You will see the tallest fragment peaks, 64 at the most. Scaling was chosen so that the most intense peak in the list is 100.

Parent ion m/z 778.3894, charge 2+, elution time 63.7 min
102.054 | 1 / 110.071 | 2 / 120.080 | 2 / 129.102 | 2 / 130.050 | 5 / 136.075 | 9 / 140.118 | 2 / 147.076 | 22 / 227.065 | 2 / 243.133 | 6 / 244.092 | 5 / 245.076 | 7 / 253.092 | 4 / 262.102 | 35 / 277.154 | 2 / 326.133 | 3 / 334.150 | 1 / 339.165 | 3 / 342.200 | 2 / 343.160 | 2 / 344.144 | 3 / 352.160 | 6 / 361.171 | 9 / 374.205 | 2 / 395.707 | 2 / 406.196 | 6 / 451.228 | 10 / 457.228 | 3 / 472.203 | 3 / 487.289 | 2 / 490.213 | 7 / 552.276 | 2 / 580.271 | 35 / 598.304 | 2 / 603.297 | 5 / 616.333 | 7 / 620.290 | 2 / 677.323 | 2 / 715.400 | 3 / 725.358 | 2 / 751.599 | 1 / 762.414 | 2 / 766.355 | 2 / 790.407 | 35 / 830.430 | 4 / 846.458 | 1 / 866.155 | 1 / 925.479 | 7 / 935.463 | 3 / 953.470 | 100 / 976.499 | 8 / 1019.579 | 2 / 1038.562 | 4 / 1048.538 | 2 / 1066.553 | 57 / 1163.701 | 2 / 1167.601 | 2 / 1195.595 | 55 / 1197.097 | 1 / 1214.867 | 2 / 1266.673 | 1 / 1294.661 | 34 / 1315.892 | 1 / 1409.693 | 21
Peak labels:
147.076: y1
262.102: y2
361.171: y3
490.213: y4
603.297: y5
766.355: y6
976.499: y8
253.092: b2
352.160: b3
451.228: b4
580.271: b5
677.323: b6
339.165: b6^2+
790.407: b7
395.707: b7^2+
953.470: b8
1066.553: b9
1195.595: b10
598.304: b10^2+
1294.661: b11
1409.693: b12
130.050: y1-NH3
244.092: y2-H2O
245.076: y2-NH3
343.160: y3-H2O
344.144: y3-NH3
472.203: y4-H2O
334.150: b3-H2O
935.463: b8-H2O
1048.538: b9-H2O
552.276: a5
762.414: a7
925.479: a8
1038.562: a9
1167.601: a10
1266.673: a11
243.133: int IE
277.154: int LY
342.200: int IEV
374.205: int PLY
406.196: int YIE
457.228: int IEVD
487.289: int PLYI
616.333: int PLYIE
715.400: int PLYIEV
102.054: E immonium
110.071: H immonium
136.075: Y immonium
Best hit: HDVVEPLYIEVDQ
Reliability: high, 99%
Molecular formula: C70H106N16O24; Monoisotopic mass: 1554.7566 Da; Error: +4.9 ppm; Explained intensity: 95%; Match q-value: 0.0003; Protein match: UDP-glucuronic acid decarboxylase 1 (UXS1, A0AAA9T394); Location: 143-155; Taxon: Bos taurus

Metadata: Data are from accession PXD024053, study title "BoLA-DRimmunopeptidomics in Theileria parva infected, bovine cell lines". The sample was obtained from Bos taurus. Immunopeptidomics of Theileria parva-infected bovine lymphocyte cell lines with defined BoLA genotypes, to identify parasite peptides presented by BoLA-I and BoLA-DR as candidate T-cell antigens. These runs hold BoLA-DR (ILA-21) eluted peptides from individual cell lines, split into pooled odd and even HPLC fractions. Cell lysis, BoLA-I depletion then BoLA-DR immunoaffinity capture (ILA-21), acid elution, RP-HPLC fractionation with odd/even pooling; nanoLC-MS/MS on PepMap C18, HCD top20 on Orbitrap Fusion Lumos or Q Exactive HF-X. Digestion: none; peptides measured without protease treatment.